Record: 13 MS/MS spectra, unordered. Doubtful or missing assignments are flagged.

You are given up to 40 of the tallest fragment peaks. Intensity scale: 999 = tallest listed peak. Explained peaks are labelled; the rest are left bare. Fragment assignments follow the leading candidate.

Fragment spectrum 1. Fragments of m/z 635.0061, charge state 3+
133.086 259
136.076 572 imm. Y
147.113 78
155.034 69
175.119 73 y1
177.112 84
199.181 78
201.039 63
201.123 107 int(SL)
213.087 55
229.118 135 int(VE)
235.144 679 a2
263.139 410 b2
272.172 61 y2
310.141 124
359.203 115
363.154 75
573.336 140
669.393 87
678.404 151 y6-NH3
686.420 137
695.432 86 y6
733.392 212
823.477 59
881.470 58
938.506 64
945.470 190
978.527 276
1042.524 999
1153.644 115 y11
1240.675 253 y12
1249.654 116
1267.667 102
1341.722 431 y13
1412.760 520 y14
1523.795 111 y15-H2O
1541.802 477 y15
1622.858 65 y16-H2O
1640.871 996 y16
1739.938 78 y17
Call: YVVEATSGSSLNPGLRPR (very strong)
Calculated monoisotopic mass: 1901.9959 Da | Precursor mass error: +0.3 ppm | Backbone bonds with an ion: 10 of 17 | Source protein: Synaptopodin 2-like protein (Synpo2l, Q8BWB1) | Precursor neutral mass: 1901.996 Da

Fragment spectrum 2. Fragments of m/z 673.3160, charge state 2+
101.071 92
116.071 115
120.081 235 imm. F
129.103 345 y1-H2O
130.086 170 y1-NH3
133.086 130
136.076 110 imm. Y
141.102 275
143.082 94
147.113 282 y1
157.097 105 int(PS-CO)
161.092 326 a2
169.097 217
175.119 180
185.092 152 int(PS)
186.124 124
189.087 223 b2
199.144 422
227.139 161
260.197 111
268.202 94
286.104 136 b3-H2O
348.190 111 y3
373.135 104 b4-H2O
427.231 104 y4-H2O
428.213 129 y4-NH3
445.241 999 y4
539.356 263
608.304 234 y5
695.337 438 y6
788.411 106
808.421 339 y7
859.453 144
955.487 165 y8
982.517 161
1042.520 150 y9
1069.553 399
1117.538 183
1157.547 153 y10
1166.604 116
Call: TSDSFLSYPSNK (very strong)
Calculated monoisotopic mass: 1344.6198 Da | Precursor mass error: -1.7 ppm | Backbone bonds with an ion: 9 of 11 | Source protein: Coiled-coil domain-containing protein 141 (Ccdc141, E9Q8Q6) | Precursor neutral mass: 1344.617 Da

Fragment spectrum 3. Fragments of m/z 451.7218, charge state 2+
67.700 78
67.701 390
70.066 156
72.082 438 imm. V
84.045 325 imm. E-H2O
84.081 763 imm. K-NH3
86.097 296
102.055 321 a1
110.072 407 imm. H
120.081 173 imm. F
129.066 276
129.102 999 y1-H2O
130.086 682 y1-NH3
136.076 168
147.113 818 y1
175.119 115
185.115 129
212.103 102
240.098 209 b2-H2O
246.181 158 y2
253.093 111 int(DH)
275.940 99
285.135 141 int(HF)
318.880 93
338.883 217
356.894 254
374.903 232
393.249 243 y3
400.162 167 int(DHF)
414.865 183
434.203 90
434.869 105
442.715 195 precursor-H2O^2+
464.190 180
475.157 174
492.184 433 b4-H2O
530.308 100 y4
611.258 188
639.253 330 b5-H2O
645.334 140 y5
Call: EQDHFVK (very strong)
Calculated monoisotopic mass: 901.4294 Da | Precursor mass error: -0.4 ppm | Backbone bonds with an ion: 5 of 6 | Precursor neutral mass: 901.429 Da

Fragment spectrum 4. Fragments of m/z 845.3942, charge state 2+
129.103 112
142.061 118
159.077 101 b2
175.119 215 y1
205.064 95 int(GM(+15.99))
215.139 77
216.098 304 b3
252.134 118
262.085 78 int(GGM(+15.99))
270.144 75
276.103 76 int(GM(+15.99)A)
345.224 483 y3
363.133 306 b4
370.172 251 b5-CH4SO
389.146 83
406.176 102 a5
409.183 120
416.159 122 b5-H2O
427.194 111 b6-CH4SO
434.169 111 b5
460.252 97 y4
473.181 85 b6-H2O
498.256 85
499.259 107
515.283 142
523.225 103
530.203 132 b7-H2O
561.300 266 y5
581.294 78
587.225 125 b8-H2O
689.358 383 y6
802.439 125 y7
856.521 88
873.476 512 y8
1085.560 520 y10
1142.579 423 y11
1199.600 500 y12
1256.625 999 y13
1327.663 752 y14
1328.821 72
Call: TGGM(+15.99)AGGGPDALQTDGLR (very strong)
Calculated monoisotopic mass: 1688.7788 Da | Precursor mass error: -2.9 ppm | Backbone bonds with an ion: 14 of 17 | Source protein: Synaptopodin-2 (Synpo2, Q91YE8) | Precursor neutral mass: 1688.774 Da

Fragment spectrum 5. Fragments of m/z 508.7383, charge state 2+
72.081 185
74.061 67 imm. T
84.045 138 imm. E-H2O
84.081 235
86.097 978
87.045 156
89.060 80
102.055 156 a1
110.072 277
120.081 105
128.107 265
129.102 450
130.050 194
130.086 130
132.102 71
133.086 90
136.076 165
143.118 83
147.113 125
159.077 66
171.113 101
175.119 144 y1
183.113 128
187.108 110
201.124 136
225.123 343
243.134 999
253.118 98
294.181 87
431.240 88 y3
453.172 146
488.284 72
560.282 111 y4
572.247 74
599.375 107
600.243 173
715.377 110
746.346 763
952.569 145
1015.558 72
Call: EPTEEQQR (moderate) or EGDSHKESK (very weak)
The evidence is split between these peptides.
Precursor neutral mass: 1015.462 Da

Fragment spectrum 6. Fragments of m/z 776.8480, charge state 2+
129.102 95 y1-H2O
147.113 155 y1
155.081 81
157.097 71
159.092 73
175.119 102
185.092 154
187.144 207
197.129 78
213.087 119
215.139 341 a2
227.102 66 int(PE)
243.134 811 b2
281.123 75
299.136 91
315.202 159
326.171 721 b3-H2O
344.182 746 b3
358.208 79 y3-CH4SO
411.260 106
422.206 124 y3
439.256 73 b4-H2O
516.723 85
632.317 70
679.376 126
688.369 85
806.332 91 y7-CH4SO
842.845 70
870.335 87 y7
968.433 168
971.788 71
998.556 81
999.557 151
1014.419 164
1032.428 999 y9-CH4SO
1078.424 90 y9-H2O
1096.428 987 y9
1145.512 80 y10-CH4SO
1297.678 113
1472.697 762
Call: LETLPEEM(+15.99)GDM(+15.99)QK (very strong)
Calculated monoisotopic mass: 1551.6797 Da | Precursor mass error: +1.1 ppm | Backbone bonds with an ion: 6 of 12 | Precursor neutral mass: 1551.681 Da

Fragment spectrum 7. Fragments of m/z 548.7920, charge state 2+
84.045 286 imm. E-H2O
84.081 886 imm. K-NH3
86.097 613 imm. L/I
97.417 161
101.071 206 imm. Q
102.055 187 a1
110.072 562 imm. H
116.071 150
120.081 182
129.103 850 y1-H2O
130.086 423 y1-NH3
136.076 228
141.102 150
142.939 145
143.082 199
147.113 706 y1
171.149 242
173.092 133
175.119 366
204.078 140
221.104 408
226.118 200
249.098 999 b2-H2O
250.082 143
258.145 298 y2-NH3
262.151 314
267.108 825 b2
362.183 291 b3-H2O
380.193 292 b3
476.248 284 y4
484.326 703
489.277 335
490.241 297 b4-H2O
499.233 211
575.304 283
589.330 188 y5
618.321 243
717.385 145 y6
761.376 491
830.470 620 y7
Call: EHLQLSNQK (very strong)
Calculated monoisotopic mass: 1095.5673 Da | Precursor mass error: +2.0 ppm | Backbone bonds with an ion: 5 of 8 | Source protein: Coiled-coil domain-containing protein 141 (Ccdc141, E9Q8Q6) | Precursor neutral mass: 1095.569 Da

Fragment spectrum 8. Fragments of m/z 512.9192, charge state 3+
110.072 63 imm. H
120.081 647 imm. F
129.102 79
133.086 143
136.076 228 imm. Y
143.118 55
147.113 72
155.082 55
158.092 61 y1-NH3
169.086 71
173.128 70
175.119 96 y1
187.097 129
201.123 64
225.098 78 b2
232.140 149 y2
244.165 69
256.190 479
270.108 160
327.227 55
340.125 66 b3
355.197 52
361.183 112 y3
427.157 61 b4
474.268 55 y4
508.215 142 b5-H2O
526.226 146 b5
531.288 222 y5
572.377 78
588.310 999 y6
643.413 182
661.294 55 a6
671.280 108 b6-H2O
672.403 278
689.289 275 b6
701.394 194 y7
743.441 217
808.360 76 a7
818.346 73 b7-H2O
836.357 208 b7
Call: SHDSVYFLGGLEGR (very strong)
Calculated monoisotopic mass: 1535.7369 Da | Precursor mass error: -0.7 ppm | Backbone bonds with an ion: 12 of 13 | Source protein: Pleckstrin homology-like domain family B member 2 (Phldb2, Q8K1N2) | Precursor neutral mass: 1535.736 Da

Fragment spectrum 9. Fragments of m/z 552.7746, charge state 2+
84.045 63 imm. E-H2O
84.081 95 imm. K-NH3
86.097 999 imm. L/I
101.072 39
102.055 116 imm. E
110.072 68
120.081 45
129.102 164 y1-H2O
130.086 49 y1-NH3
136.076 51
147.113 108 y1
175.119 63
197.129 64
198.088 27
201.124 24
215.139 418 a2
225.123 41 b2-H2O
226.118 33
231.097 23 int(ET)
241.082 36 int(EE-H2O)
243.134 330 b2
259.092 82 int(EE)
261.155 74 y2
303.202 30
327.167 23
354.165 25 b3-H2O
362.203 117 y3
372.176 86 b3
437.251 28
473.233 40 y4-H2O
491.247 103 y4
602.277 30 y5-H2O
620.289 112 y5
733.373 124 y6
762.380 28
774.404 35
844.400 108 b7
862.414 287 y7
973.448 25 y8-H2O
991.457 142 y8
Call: IEELEETNK (very strong)
Calculated monoisotopic mass: 1103.5346 Da | Precursor mass error: +0.0 ppm | Backbone bonds with an ion: 8 of 8 | Precursor neutral mass: 1103.535 Da

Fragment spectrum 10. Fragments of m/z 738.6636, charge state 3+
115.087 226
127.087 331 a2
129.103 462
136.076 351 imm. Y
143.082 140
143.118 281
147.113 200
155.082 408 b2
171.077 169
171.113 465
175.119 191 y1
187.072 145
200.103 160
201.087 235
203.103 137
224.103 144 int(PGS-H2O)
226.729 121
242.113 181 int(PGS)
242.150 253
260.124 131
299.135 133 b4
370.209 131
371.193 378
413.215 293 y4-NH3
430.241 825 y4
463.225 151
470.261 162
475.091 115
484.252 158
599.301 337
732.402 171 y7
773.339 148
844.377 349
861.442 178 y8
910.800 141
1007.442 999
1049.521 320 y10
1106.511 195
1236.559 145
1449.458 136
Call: GPGSVYTDDGSETSESSKPASR (strong)
Calculated monoisotopic mass: 2212.9720 Da | Precursor mass error: -1.4 ppm | Backbone bonds with an ion: 7 of 21 | Source protein: Uncharacterized protein C4orf54 homolog (E0CYV9) | Precursor neutral mass: 2212.969 Da

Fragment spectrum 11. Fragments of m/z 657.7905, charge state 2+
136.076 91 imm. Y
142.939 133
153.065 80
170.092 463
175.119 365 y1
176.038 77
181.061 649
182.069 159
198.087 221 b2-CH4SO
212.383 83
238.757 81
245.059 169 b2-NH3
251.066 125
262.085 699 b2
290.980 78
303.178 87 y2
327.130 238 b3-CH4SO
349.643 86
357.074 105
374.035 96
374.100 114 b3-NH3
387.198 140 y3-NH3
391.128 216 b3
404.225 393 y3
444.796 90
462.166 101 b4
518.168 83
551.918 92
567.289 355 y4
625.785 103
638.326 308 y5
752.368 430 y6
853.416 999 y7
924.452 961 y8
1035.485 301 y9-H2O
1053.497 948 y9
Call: NM(+15.99)EATNAYTQR (very strong)
Calculated monoisotopic mass: 1313.5670 Da | Precursor mass error: -0.4 ppm | Backbone bonds with an ion: 9 of 10 | Precursor neutral mass: 1313.566 Da

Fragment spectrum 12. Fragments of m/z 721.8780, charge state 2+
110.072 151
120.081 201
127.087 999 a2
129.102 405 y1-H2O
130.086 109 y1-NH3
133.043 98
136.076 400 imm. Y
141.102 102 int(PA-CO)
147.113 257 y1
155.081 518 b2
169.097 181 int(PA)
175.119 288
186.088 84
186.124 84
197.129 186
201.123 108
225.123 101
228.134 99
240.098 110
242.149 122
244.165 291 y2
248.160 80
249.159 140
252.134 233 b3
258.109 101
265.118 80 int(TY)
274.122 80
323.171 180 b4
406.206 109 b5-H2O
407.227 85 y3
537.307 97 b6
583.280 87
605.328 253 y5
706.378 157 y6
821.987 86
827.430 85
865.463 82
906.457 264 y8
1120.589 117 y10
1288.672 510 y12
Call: GPPATLAETPTYPK (very strong)
Calculated monoisotopic mass: 1441.7453 Da | Precursor mass error: -2.7 ppm | Backbone bonds with an ion: 9 of 13 | Source protein: Nascent polypeptide-associated complex subunit alpha, muscle-specific form (Naca, P70670) | Precursor neutral mass: 1441.741 Da

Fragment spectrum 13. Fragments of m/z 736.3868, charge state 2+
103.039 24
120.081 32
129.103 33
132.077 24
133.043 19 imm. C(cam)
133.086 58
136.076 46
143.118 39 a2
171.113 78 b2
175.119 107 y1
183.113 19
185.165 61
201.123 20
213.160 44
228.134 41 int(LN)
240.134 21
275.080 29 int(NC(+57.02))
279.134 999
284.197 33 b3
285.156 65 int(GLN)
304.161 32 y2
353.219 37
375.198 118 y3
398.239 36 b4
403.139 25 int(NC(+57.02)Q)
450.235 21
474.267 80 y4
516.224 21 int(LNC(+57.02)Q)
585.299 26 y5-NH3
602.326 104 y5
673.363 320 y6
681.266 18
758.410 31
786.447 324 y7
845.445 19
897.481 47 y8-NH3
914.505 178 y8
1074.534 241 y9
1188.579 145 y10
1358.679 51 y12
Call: IGLNC(+57.02)QLAQVAER (very strong)
Calculated monoisotopic mass: 1470.7613 Da | Precursor mass error: -1.5 ppm | Backbone bonds with an ion: 12 of 12 | Source protein: Beta-galactosidase (lacZ, P00722) | Precursor neutral mass: 1470.759 Da

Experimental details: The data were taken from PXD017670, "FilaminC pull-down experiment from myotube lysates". Organisms in this study: Homo sapiens and Mus musculus. Protease for the digest: trypsin. Spectra from Q Exactive. Processing: isotope clusters collapsed and converted to charge 1; other peaks left as measured.